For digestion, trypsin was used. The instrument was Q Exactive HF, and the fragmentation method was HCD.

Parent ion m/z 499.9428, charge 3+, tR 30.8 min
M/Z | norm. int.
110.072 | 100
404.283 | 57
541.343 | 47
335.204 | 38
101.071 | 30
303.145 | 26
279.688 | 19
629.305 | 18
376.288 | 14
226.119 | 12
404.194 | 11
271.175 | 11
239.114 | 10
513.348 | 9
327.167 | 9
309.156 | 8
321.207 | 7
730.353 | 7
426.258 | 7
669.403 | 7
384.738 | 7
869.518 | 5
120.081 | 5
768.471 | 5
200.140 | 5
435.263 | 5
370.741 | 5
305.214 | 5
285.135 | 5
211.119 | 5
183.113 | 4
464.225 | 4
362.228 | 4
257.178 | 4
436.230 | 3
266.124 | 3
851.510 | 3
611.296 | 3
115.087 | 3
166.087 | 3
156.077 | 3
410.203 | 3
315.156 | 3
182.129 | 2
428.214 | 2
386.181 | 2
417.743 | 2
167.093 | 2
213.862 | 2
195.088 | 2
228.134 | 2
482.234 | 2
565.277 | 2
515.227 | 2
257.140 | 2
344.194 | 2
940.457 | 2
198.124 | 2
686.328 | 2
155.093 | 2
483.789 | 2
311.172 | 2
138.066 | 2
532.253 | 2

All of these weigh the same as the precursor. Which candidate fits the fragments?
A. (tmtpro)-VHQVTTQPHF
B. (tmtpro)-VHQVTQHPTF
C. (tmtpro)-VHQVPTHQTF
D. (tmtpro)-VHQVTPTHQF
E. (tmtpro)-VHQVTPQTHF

E

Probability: 99%
Explained peaks:
Imm-Q	101.071
Imm-H	110.072
Imm-F	120.081
y1	166.087
int PQ-CO	198.124
int QV-CO	200.140
int TH-CO	211.119
int PQ	226.119
int QV	228.134
int TH	239.114
int HQ	266.124
b2++	271.175
y2-H2O	285.135
y2	303.145
whole tag	305.214
int TPQ-H2O	309.156
y5++	315.156
int TPQ	327.167
b3++	335.204
a1	376.288
b4++	384.738
y3-H2O	386.181
y3	404.194
b1	404.283
b5-H2O++	426.258
int TPQT	428.214
b5++	435.263
int PQTH	464.225
b6++	483.789
a2	513.348
y4-NH3	515.227
y4	532.253
b2	541.343
y5-H2O	611.296
y5	629.305
b3	669.403
y6	730.353
b4	768.471
b5-H2O	851.510
b5	869.518
y8-NH3	940.457